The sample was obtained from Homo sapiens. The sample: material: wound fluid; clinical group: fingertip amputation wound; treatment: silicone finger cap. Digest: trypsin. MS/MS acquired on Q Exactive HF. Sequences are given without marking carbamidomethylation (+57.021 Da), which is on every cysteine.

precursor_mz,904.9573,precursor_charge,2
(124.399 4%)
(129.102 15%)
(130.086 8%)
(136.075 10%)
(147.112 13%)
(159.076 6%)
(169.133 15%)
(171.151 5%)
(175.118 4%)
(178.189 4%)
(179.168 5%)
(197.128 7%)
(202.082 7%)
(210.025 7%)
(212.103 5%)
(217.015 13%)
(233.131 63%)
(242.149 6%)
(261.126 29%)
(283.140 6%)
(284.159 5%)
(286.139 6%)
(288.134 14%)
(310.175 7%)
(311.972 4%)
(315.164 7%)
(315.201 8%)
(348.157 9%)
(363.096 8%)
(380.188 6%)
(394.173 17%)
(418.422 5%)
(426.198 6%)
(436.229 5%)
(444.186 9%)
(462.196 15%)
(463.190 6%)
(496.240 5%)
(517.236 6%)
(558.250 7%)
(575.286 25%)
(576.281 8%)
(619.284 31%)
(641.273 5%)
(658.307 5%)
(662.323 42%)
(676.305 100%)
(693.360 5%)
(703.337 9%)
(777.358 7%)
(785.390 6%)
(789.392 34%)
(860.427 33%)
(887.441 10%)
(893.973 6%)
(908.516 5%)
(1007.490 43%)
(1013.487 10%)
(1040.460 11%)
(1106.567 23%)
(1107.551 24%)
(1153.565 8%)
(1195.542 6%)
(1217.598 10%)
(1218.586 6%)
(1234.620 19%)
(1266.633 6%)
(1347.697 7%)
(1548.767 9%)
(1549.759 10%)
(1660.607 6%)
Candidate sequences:
- M[Oxidation]ISNLQVFAIGPQCSK (confidence 0.99)
Modified residues: oxidation on M1 | Theoretical neutral mass: 1807.8961 Da | Intensity explained: 64% | Bonds covered: 12 of 15 | Protein match: C-X-C motif chemokine 5 (CXCL5, P42830) | Organism: Homo sapiens | Precursor neutral mass: 1807.900 Da
Peak identities: y6 = 676.305, a2 = 233.131, y9 = 1007.490, y7 = 789.392, y8 = 860.427, y5 = 619.284, b2 = 261.126, b5 = 575.286, y10 = 1106.567, y11 = 1234.620, y3 = 394.173, y1-H2O = 129.102, b4 = 462.196, y1 = 147.112, y11-NH3 = 1217.598, y14 iso1 = 1549.759, b3 = 348.157, y14 = 1548.767, b4-H2O = 444.186, b6 = 703.337, y1-NH3 = 130.086, b5-NH3 = 558.250, y12 = 1347.697, internal-SN = 202.082, b2-CH4SO = 197.128, internal-ISN = 315.164, internal-LQ = 242.149, internal-GPQ = 283.140, b7-NH3 = 785.390, y6-H2O = 658.307, b3-CH4SO = 284.159